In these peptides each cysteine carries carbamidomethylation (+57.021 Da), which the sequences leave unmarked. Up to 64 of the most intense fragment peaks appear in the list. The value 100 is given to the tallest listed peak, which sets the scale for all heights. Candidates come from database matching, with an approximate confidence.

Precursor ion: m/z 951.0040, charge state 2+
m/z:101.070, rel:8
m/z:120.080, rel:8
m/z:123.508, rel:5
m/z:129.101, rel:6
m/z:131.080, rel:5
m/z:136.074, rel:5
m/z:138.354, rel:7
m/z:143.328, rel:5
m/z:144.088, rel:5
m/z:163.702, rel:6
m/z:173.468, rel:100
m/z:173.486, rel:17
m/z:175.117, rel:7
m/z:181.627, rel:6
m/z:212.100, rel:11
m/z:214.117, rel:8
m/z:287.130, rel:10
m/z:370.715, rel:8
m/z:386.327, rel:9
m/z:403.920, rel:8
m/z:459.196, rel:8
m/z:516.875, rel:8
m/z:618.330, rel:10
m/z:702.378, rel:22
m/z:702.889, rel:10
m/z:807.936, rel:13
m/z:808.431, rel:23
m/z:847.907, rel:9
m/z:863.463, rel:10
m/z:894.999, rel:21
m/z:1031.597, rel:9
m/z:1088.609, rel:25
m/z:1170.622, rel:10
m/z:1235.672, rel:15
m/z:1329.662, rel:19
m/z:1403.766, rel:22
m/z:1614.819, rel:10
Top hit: SAQPNPAFGGPAGLLGPPPR
Confidence: 0.90
Modified residues: none | Elemental formula: C86H133N25O24 | Precursor mass error: -1.1 ppm | Intensity explained: 41% | Bonds covered: 6 of 19 | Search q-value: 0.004 | From protein: Meckelin-like isoform X1 (ROHU_004987, A0A498NB68) | Residues: 155-174 | Measured neutral mass: 1899.993 Da | Residues the ladder does not order: S1-Q3, P4-N5, P6-A7, G10-P19
Peak assignments: y12 at 1088.609, y17 2+ iso1 at 808.431, y15 at 1403.766, y15 2+ at 702.378, y13 at 1235.672, y17 2+ at 807.936, int. GGP at 212.100, y13 2+ at 618.330, y18-NH3 2+ at 863.463, b3 at 287.130, y11 at 1031.597, immonium F at 120.080, immonium Q at 101.070, y1 at 175.117, a2 at 131.080

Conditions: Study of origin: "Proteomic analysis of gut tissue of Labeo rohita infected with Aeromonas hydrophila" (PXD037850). Biological source: Labeo rohita. Sample details: material: intestine tissue; treatment: vehicle (PBS injection); time: 48 hours post infection. Digestion: trypsin. Fragmentation was carried out by HCD, with Orbitrap Fusion as the instrument.